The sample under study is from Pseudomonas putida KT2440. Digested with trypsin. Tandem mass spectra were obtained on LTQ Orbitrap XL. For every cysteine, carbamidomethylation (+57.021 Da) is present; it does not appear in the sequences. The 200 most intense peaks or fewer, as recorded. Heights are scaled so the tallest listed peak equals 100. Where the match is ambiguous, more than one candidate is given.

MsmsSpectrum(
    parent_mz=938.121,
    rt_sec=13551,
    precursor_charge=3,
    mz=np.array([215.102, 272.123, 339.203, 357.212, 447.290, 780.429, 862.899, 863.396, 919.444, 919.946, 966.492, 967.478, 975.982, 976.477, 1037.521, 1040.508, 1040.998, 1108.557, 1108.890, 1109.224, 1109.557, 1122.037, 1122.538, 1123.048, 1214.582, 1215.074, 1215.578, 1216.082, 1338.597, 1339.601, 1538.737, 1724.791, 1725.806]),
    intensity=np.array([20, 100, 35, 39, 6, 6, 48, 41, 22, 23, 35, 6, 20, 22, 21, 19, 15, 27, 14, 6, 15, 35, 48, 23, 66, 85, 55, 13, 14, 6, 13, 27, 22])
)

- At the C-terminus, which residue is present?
  It is lysine (K).

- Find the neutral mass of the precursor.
  Neutral mass: 2811.341 Da; formula: (m/z − 1.00728) × 3.

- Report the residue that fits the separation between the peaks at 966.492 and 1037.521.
  Gap 71.029: alanine (A), residue mass 71.037.

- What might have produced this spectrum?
    VDGIGQYELLGESLDDAAGEAFDKTAK	high

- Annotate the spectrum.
  215.102 b2, 272.123 b3, 447.290 y4, 780.429 y7, 862.899 y17 2+, 863.396 y17 2+ 13C, 919.444 y18 2+, 919.946 y18 2+ 13C, 966.492 y9, 967.478 y19-NH3 2+, 975.982 y19 2+, 976.477 y19 2+ 13C, 1037.521 y10, 1040.508 y20 2+, 1108.557 y11, 1109.557 y11 13C, 1122.037 y21 2+, 1122.538 y21 2+ 13C, 1123.048 y21 2+ 13C2, 1214.582 y23 2+, 1215.074 y23 2+ 13C, 1215.578 y23 2+ 13C2, 1216.082 y23 2+ 13C3, 1338.597 y13, 1339.601 y13 13C, 1538.737 y15, 1724.791 y17, 1725.806 y17 13C